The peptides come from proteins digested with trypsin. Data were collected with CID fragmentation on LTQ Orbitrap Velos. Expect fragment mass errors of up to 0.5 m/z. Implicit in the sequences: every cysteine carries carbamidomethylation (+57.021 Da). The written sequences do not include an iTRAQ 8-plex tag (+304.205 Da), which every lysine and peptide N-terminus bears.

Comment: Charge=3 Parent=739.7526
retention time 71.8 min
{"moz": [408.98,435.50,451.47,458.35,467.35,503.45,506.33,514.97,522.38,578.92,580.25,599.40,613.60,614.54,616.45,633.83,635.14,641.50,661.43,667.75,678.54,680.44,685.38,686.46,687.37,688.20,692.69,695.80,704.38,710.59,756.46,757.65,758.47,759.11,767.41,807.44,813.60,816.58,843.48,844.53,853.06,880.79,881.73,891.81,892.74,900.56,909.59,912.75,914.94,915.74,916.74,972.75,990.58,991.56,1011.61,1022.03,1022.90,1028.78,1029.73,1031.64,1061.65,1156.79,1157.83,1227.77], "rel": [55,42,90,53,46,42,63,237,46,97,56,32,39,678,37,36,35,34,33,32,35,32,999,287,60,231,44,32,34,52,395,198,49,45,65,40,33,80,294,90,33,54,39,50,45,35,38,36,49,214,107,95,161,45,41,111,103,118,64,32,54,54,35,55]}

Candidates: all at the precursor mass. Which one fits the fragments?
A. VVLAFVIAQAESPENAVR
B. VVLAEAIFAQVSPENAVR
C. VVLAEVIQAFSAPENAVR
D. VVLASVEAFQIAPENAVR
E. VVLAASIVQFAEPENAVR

C. The b and y ion matches total 7 for A, 5 for B, 13 for C, 6 for D and 6 for E.

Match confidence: firm, 99%
Identified fragments: 685.38 is y6; 756.46 is y7; 843.48 is y8; 990.58 is y9; 1061.65 is y10; 503.45 is b2; 616.45 is b3; 816.58 is b5; 915.74 is b6; 1028.78 is b7; 514.97 is b7++; 1156.79 is b8; 578.92 is b8++; 1227.77 is b9; 614.54 is b9++; 688.20 is b10++; 972.75 is b16++; 1022.03 is b17++; 686.46 is y6 isotope; 757.65 is y7 isotope; 844.53 is y8 isotope; 916.74 is b6 isotope; 991.56 is y9 isotope; 1029.73 is b7 isotope; 1157.83 is b8 isotope